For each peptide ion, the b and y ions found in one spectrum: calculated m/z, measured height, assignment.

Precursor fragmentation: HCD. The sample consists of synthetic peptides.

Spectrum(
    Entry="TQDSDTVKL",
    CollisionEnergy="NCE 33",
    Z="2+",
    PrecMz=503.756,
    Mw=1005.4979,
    m_z=[132.102, 230.114, 260.197, 345.140, 359.265, 460.313, 547.199, 575.340, 648.247, 662.372, 777.399, 905.457],
    intensity=[11, 52, 97, 10, 12, 12, 6, 8, 5, 21, 100, 8],
    label=["y1+", "b2+", "y2+", "b3+", "y3+", "y4+", "b5+", "y5+", "b6+", "y6+", "y7+", "y8+"]
)

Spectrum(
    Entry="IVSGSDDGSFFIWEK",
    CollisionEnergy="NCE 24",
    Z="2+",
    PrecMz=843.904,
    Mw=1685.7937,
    m_z=[147.113, 213.160, 276.155, 300.192, 357.213, 444.245, 462.235, 559.272, 575.319, 665.801, 674.299, 694.312, 722.387, 731.321, 737.828, 787.362, 818.353, 869.456, 956.488, 965.421, 1013.509, 1112.490, 1128.536, 1225.573, 1243.563, 1330.595, 1387.616, 1411.653, 1474.649, 1573.717],
    intensity=[11, 75, 18, 17, 2, 3, 62, 4, 20, 4, 4, 2, 17, 1, 45, 15, 2, 13, 7, 2, 21, 5, 15, 7, 18, 12, 21, 1, 100, 3],
    label=["y1+", "b2+", "y2+", "b3+", "b4+", "b5+", "y3+", "b6+", "y4+", "y11++", "b7+", "y12++", "y5+", "b8+", "y13++", "y14++", "b9+", "y6+", "y7+", "b10+", "y8+", "b11+", "y9+", "b12+", "y10+", "y11+", "y12+", "b13+", "y13+", "y14+"]
)

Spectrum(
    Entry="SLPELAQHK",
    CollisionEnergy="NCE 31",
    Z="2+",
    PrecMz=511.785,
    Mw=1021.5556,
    m_z=[147.113, 201.123, 284.172, 411.727, 412.230, 468.269, 483.267, 596.352, 725.394, 822.447],
    intensity=[3, 8, 4, 100, 40, 1, 7, 16, 10, 35],
    label=["y1+", "b2+", "y2+", "y7++", "y3+", "y8++", "y4+", "y5+", "y6+", "y7+"]
)

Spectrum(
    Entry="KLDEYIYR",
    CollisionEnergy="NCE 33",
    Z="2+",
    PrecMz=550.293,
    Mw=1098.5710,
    m_z=[175.119, 242.186, 338.182, 357.213, 451.266, 614.330, 743.372, 858.399, 971.483],
    intensity=[9, 7, 4, 3, 5, 22, 33, 100, 75],
    label=["y1+", "b2+", "y2+", "b3+", "y3+", "y4+", "y5+", "y6+", "y7+"]
)

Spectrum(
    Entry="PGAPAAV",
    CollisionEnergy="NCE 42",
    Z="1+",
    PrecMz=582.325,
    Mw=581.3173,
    m_z=[155.081, 189.123, 226.119, 260.160, 323.171, 357.213, 394.208, 465.246],
    intensity=[27, 19, 69, 11, 23, 100, 30, 28],
    label=["b2+", "y2+", "b3+", "y3+", "b4+", "y4+", "b5+", "b6+"]
)